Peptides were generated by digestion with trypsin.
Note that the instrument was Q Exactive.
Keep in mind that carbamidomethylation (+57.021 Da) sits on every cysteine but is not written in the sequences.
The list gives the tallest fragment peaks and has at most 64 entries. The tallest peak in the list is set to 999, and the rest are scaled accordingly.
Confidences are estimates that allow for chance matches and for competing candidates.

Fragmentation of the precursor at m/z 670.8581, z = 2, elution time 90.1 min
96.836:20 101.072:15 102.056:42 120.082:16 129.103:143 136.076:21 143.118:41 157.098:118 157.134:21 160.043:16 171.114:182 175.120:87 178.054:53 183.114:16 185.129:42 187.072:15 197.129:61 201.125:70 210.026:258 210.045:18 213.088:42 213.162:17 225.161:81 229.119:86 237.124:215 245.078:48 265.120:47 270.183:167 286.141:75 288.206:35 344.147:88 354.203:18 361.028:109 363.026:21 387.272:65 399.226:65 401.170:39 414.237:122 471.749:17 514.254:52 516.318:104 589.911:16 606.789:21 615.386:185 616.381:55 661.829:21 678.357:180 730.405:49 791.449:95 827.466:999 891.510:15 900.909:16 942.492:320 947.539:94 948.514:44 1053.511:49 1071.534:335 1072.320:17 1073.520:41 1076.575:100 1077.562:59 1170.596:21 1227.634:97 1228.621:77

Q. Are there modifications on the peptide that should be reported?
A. No reportable modification.

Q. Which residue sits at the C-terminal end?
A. Arginine, written R.

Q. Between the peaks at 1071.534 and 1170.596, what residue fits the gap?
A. The gap comes to 99.062. The residue that fits is valine (V), residue mass 99.068.

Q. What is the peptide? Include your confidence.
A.
1. LGVEDPDVEVLR (99%)

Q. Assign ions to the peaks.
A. 102.056 -> immonium E, 129.103 -> int(GV-CO), 143.118 -> a2, 157.098 -> int(GV), 171.114 -> b2, 175.120 -> y1, 201.125 -> int(VE-CO), 213.088 -> int(DP), 213.162 -> int(VL), 229.119 -> int(VE), 245.078 -> int(ED), 270.183 -> b3, 286.141 -> int(GVE), 288.206 -> y2, 344.147 -> int(VED), 387.272 -> y3, 399.226 -> b4, 401.170 -> int(GVED), 414.237 -> y7++, 471.749 -> y8++, 514.254 -> b5, 516.318 -> y4, 615.386 -> y5, 730.405 -> y6, 827.466 -> y7, 942.492 -> y8, 1053.511 -> b10, 1071.534 -> y9, 1170.596 -> y10, 1227.634 -> y11

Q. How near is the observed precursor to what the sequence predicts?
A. Using the theoretical m/z of 670.8564, one obtains an error of +2.5 ppm.

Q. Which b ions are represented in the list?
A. b2, b3, b4, b5 and b10.